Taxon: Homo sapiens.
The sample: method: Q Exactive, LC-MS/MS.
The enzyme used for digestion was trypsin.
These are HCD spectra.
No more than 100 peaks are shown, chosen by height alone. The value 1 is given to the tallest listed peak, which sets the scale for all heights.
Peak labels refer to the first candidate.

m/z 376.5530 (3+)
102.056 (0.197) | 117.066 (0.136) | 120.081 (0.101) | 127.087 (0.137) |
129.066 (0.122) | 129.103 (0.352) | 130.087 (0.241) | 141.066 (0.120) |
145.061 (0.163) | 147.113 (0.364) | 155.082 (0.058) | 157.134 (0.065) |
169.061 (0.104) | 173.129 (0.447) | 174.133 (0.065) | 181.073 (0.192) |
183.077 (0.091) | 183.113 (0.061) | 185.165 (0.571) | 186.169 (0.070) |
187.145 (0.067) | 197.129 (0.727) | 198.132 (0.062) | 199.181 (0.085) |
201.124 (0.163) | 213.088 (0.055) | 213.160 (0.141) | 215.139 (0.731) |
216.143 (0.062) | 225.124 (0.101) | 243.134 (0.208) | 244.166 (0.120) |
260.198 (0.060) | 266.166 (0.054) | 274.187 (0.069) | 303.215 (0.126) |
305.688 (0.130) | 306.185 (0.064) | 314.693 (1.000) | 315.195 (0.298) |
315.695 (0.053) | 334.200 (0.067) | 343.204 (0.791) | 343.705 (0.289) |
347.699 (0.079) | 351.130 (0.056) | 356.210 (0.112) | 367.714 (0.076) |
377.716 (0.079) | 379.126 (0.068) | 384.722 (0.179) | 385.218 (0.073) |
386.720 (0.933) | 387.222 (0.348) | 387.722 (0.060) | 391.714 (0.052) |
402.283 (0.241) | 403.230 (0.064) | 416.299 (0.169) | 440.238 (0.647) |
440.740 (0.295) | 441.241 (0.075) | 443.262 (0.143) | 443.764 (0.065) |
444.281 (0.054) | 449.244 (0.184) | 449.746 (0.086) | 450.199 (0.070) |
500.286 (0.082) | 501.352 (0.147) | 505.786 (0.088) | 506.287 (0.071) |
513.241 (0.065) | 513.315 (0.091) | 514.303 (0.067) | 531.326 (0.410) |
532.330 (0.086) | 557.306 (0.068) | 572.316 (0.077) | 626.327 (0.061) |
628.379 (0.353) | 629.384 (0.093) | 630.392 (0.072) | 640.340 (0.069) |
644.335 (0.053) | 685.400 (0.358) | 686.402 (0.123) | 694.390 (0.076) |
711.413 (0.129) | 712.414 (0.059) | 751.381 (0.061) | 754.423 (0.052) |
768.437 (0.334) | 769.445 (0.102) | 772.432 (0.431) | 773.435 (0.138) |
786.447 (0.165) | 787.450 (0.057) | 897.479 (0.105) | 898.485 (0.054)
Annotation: 102.06 a1, 117.07 int. SG-CO, 127.09 int. GP-CO, 129.10 y1-H2O, 130.09 y1-NH3, 145.06 int. SG, 147.11 y1, 155.08 int. GP, 173.13 int. LS-CO, 174.13 int. LS-CO isotope, 183.11 int. LS-H2O, 201.12 int. LS, 213.09 int. PN(+0.98), 215.14 a2, 216.14 a2 isotope, 225.12 b2-H2O, 243.13 b2, 260.20 y2, 266.17 y4 2+, 314.69 y5 2+, 315.20 y5 2+ isotope, 315.70 y5 2+ 2nd isotope, 343.20 y6 2+, 343.71 y6 2+ isotope, 385.22 int. N(+0.98)RL, 386.72 y7 2+, 387.22 y7 2+ isotope, 387.72 y7 2+ 2nd isotope, 416.30 y3, 443.26 y8 2+, 443.76 y8 2+ isotope, 513.32 y4-H2O, 514.30 y4-NH3, 531.33 y4, 532.33 y4 isotope, 628.38 y5, 629.38 y5 isotope, 630.39 y5 2nd isotope, 685.40 y6, 686.40 y6 isotope, 754.42 y7-H2O, 772.43 y7, 773.44 y7 isotope
Interpretation: ELLSGPN(+0.98)RLK (0.99)
Modifications: deamidation on N7
Formula: C49H86N14O16
Precursor error: +2.3 ppm
Intensity explained: 58%
Bond coverage: 8 of 9
Source protein: Phosphoglucomutase-1 (PGM1, P36871)
Measured neutral mass: 1126.637 Da